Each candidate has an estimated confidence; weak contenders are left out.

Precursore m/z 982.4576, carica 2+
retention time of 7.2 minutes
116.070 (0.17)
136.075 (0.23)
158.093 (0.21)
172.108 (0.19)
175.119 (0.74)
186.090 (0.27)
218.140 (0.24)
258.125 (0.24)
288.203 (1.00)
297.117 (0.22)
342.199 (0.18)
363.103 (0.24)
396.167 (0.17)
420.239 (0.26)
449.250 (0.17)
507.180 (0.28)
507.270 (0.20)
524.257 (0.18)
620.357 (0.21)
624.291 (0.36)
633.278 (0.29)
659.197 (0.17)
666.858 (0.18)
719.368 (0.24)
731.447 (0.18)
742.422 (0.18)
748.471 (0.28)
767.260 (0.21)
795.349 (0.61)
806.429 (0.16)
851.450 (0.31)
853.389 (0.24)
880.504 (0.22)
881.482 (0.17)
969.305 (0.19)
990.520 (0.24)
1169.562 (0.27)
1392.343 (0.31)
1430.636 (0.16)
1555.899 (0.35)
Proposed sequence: [TMTpro]-DSLYVDGDC[Carbamidomethyl]TMDIR
Probability: 99%
Could also be: none
Modifications: a TMTpro tag on the N-terminus and carbamidomethylation on C9
Elemental formula: C75[13C]7H131N19[15N]2O30S2
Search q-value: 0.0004
From protein: Profilin-2 (PFN2, P35080)
Order not fixed by the main ion series: Y4-D8, C9-T10, M11-D12
Peak identities: 288.203: y2; 175.119: y1; 795.349: y6; 1169.562: b8; 420.239: b1; 136.075: imm Y; 158.093: y1-17; 620.357: b3; 507.270: b2; 1430.636: b10

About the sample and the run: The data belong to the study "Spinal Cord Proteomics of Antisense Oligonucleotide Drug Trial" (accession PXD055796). The biological material was derived from Homo sapiens. Recorded for this sample: run type: fraction series; material: spinal cord tissue; extract: high-pH reversed-phase peptide fraction; fraction: 49. Protein cleavage by trypsin. How were the spectra acquired? On Orbitrap Astral, using HCD.